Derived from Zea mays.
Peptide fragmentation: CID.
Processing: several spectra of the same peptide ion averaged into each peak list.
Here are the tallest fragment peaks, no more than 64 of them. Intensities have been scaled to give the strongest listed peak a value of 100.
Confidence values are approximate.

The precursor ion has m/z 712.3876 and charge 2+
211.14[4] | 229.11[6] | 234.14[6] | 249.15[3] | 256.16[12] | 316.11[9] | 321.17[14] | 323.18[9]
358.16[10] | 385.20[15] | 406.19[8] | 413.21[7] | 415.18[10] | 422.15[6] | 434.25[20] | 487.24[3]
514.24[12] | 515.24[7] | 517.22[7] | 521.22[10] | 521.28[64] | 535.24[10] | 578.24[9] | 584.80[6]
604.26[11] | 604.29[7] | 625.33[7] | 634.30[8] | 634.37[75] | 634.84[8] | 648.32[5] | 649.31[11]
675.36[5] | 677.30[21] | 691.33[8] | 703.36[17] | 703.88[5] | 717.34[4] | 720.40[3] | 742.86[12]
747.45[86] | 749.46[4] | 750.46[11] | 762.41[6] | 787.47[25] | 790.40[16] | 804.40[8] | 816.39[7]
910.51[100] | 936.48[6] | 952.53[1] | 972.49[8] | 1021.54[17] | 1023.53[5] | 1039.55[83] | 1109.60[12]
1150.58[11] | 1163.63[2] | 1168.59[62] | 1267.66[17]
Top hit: GVVEEYLLSLSSK, 99%
Modifications: none
Chemical formula: C64H106N14O22
Explained intensity: 77%
Ions assigned:
  234.14 y2+ +SK
  321.17 y3+ +S
  434.25 y4+ +L
  521.28 y5+ +S
  634.37 y6+ +L
  747.45 y7+ +L
  910.51 y8+ +Y
  1039.55 y9+ +E
  1168.59 y10+ +E
  584.80 y10++
  1267.66 y11+ +V
  256.16 b3+ +GVV
  385.20 b4+ +E
  514.24 b5+ +E
  677.30 b6+ +Y
  790.40 b7+ +L
  1021.54 y9-H2O+
  1150.58 y10-H2O+
  625.33 y11-H2O++
  675.36 y12-NH3++
  972.49 b9-H2O+
  649.31 a6+
  703.36 prec-H2O++
  229.11 internal-VE
  358.16 internal-VEE
  406.19 internal-EYL
  422.15 internal-EEY
  521.22 internal-VEEY
  535.24 internal-EEYL
  515.24 b5+ iso1